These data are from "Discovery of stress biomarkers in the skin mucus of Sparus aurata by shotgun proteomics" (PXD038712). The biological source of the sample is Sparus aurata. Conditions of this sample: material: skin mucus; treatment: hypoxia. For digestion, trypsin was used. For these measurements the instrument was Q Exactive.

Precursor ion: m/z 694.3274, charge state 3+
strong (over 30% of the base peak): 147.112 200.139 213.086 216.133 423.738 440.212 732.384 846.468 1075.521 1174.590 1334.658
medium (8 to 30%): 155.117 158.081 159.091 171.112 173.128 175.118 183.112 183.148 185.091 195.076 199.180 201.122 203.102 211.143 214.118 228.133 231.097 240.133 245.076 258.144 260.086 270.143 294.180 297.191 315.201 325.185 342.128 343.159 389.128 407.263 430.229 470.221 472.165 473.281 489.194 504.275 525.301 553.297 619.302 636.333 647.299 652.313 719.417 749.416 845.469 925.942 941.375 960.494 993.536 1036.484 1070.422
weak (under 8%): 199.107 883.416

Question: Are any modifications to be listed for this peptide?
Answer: No, there is none to report.

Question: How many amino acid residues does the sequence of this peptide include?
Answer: Peptide length = 18 residues.

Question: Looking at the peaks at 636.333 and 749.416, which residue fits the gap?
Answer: The interval measures 113.083 and matches leucine or isoleucine (L/I), residue mass 113.084.

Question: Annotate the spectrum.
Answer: y(7) (846.468), y(7)^2 (423.738), internal-PIND (440.212), y(6)-NH3 (732.384), y(1) (147.112), y(11) (1334.658), b(2)-H2O (213.086), y(5) (636.333), y(4)-H2O (504.275), y(2) (294.180), y(6) (749.416), b(10)-H2O (1070.422), y(10)^2 (619.302), a(2) (203.102), internal-SGD (260.086), internal-PINDI (553.297), internal-DEKP (470.221), internal-PDE (342.128), internal-IND (343.159), b(9)-H2O (941.375), b(5)-H2O (472.165), y(8) (993.536), internal-PIN (325.185), y(3) (407.263), internal-PDEF (489.194), b(2) (231.097), y(16)^2 (925.942), internal-SGDE (389.128)

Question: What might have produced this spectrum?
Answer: ETSGDEKPDEFPINDIFK
Confidence: confident

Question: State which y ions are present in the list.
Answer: y1, y2, y3, y5, y6, y7, y8, y10, y11 and y16.

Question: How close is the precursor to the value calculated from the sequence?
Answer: The m/z should be 694.3285 in theory, so the error is -1.6 ppm.

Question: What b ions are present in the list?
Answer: b2.

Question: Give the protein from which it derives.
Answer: Caspase-1 (casp1, A8E0J8), residues 234 to 251.